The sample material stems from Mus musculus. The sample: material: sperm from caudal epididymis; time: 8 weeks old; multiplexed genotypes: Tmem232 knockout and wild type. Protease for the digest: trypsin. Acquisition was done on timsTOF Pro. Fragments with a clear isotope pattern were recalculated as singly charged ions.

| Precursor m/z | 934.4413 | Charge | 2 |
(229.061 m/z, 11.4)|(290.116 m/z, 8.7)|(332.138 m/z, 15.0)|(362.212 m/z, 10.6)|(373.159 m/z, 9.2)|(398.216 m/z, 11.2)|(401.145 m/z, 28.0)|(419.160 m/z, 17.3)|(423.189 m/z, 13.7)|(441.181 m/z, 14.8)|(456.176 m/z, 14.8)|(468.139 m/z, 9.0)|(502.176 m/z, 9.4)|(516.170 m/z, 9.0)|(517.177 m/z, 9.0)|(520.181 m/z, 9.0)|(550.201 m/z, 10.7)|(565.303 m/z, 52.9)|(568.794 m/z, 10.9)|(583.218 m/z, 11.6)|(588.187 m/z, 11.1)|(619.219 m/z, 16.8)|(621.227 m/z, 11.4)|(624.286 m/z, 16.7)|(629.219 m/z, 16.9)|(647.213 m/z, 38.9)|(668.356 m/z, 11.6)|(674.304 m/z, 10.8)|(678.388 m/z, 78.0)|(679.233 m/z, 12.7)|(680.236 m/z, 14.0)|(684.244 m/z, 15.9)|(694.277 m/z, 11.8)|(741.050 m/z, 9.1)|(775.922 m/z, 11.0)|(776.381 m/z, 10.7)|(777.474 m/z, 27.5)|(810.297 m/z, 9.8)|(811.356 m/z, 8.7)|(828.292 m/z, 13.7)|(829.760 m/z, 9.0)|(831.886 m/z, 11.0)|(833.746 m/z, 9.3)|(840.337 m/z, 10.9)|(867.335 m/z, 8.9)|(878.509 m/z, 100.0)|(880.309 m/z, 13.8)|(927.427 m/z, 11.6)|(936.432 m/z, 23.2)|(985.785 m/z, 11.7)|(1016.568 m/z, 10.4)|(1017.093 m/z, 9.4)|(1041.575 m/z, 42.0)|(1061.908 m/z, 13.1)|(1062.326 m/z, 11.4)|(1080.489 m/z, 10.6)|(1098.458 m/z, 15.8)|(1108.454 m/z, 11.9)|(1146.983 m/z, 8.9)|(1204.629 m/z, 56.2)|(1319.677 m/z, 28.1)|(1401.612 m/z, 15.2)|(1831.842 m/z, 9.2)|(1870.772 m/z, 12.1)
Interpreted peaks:
- 290.116: b3
- 401.145: b4-H2O
- 419.160: b4
- 550.201: b5
- 565.303: y5
- 647.213: b6-NH3
- 678.388: y6
- 777.474: y7
- 831.886: y14-NH3++
- 878.509: y8
- 1041.575: y9
- 1204.629: y10
Rank 1: GMTEMNYYTVLFGVSR 99%
Modifications: none | Elemental formula: C83H126N20O25S2 | Monoisotopic mass: 1866.8644 Da | Precursor mass error: +1.9 ppm | Backbone bonds with an ion: 9 of 15 | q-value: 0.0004 | Organism: Mus musculus | Observed mass: 1866.868 Da